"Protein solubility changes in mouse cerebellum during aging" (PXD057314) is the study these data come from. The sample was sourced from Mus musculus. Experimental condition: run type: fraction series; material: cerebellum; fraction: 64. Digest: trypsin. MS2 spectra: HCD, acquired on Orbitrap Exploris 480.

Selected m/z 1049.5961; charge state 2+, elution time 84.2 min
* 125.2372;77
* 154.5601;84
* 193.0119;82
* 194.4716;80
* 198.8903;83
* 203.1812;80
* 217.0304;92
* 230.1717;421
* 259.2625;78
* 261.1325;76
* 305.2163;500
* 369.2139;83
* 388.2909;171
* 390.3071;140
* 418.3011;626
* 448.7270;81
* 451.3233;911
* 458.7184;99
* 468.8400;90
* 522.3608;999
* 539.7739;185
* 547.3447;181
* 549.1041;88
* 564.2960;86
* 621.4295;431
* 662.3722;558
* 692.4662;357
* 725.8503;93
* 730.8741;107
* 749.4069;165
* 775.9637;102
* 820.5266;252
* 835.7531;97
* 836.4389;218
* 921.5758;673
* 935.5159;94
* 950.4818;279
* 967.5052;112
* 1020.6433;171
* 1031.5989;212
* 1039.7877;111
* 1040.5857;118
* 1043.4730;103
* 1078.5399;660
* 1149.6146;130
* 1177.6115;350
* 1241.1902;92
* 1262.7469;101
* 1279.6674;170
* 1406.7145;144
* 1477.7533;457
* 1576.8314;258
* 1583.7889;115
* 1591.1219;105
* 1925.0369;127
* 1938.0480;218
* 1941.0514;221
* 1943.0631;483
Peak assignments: y(1) = 451.3233 | y(2) = 522.3608 | y(3) = 621.4295 | y(4) = 692.4662 | y(5) = 820.5266 | y(6) = 921.5758 | y(7) = 1020.6433 | y(9) = 1262.7469 | b(1) = 418.3011 | b(2) = 547.3447 | b(3) = 662.3722 | b(4) = 749.4069 | b(5) = 836.4389 | b(6) = 950.4818 | b(7) = 1078.5399 | b(8) = 1177.6115 | b(10) = 1406.7145 | b(11) = 1477.7533 | b(12) = 1576.8314 | a(1) = 390.3071 | a(8) = 1149.6146 | precursor-H2O++ = 1040.5857 | whole tag = 305.2163
First choice: [TMTpro]-LEDSSNQVTQAVAK[TMTpro]
Assignment confidence: very high
Lower-ranked matches: nothing close
Error: +10.2 ppm
Explained intensity: 65%
Bond coverage: 13 of 13
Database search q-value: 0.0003
Protein match: Utrophin (Utrn, E9Q6R7)
Taxon: Mus musculus
Neutral mass: 2097.178 Da
Stretches of unproven order: none